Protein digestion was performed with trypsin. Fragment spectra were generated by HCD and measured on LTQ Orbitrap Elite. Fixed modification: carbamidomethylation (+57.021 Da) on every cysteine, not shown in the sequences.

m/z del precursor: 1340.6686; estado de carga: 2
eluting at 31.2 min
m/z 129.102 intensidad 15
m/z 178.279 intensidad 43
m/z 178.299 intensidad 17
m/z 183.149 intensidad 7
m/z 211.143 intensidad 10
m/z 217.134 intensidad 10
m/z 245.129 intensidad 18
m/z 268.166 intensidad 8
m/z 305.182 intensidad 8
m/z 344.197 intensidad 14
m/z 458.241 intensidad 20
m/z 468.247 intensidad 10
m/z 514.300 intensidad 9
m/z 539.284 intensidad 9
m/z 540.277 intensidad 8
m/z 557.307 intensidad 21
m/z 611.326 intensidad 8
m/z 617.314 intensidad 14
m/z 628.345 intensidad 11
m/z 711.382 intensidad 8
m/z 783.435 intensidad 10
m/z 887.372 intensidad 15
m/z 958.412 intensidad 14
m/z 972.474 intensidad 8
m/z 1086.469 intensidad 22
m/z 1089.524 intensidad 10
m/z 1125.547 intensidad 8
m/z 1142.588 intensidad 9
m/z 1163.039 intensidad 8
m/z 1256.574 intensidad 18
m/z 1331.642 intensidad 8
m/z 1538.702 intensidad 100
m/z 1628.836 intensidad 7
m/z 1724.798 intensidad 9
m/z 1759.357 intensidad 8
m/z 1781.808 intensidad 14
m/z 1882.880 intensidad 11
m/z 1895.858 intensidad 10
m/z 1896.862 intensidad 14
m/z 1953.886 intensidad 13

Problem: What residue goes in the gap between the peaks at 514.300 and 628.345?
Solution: The two peaks differ by 114.045; this matches asparagine (N), residue mass 114.043.

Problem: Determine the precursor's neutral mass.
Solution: Take the m/z, subtract 1.00728, multiply what remains by 2, and you get 2679.323 Da.

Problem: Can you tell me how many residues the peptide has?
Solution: 27 residues in total.

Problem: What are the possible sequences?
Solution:
1. GLPFVNVATGWPGQGLGAACGMAYTGK: strong

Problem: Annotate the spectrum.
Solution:
- 129.102: y1-H2O
- 183.149: int. LP-CO
- 211.143: int. LP
- 217.134: int. PF-CO
- 245.129: int. PF
- 268.166: b3
- 305.182: y3
- 344.197: int. PFV
- 458.241: int. PFVN
- 468.247: y4
- 514.300: b5
- 539.284: y5
- 557.307: int. PFVNV
- 611.326: b6-NH3
- 628.345: b6
- 887.372: y8
- 958.412: y9
- 1086.469: y11
- 1142.588: b11
- 1256.574: y13
- 1331.642: precursor-H2O(2+)
- 1538.702: y16
- 1724.798: y17
- 1781.808: y18
- 1882.880: y19
- 1953.886: y20

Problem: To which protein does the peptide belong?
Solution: Transketolase-like protein 1 (Tktl1, Q99MX0), residues 84 to 110.